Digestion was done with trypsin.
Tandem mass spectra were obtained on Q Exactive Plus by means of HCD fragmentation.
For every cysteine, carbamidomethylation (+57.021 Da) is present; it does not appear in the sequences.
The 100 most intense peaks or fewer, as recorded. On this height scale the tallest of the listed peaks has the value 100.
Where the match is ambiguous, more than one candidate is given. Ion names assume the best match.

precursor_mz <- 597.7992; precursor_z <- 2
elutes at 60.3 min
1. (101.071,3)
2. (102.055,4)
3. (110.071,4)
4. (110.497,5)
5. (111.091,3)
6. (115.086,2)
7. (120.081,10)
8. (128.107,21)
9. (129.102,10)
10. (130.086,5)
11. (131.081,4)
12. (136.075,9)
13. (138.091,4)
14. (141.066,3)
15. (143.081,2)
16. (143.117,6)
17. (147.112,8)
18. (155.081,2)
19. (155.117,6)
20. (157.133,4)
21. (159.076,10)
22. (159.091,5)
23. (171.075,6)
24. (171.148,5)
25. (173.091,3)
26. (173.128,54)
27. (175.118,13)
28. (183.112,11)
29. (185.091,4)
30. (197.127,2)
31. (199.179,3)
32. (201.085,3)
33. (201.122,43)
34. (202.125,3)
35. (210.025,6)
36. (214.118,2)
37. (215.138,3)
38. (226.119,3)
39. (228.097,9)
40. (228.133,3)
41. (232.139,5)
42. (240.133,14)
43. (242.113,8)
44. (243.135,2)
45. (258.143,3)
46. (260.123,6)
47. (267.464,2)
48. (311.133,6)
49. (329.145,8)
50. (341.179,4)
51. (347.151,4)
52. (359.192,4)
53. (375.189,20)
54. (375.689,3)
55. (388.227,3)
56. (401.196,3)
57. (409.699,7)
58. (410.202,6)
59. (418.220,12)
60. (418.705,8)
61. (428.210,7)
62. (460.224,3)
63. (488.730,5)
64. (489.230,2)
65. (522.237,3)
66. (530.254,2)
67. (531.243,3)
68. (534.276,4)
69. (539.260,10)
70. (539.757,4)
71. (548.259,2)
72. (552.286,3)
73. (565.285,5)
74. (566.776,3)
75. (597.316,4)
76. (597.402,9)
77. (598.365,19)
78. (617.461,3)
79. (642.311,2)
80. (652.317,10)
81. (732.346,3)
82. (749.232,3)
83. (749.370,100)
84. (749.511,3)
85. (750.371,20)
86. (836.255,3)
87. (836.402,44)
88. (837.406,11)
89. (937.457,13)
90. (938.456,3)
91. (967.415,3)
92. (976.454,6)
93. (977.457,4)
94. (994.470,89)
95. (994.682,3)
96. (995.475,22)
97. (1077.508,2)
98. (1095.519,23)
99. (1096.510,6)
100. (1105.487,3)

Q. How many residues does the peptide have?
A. Residues: 11.

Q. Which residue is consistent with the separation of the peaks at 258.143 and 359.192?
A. gap=101.049; residue=threonine (T); residue mass=101.048

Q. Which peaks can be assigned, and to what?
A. 749.370 y6 | 994.470 y9 | 173.128 a2 | 836.402 y7 | 201.122 b2 | 1095.519 y10 | 995.475 y9 iso1 | 750.371 y6 iso1 | 375.189 y6(2+) | 240.133 b3-H2O | 175.118 y1 | 937.457 y8 | 418.220 y3 | 183.112 b2-H2O | 837.406 y7 iso1 | 159.076 internal TG | 652.317 y5 | 539.260 y10-H2O(2+) | 120.081 immonium F | 418.705 y7(2+) | 242.113 internal TGT-H2O | 409.699 y7-H2O(2+) | 428.210 b5-H2O | 260.123 internal TGT | 976.454 y9-H2O | 410.202 y7-H2O(2+) iso1 | 232.139 y2 | 488.730 y9-H2O(2+) | 565.285 y4 | 159.091 immonium W | 341.179 b4-H2O | 359.192 b4 | 131.081 internal TG-CO | 977.457 y9-H2O iso1 | 185.091 internal SP | 539.757 y10-H2O(2+) iso1 | 460.224 y8-H2O(2+) | 401.196 y3-NH3 | 375.689 y6(2+) iso1 | 938.456 y8 iso1 | 202.125 b2 iso1 | 732.346 y6-NH3 | 258.143 b3 | 141.066 internal TG-H2O | 548.259 y10(2+) | 1077.508 y10-H2O | 489.230 y9-H2O(2+) iso1

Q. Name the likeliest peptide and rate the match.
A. VTGTSPSFWGR
Assignment confidence: high
Other candidates: none

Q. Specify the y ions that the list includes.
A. y1, y2, y3, y4, y5, y6, y7, y8, y9 and y10.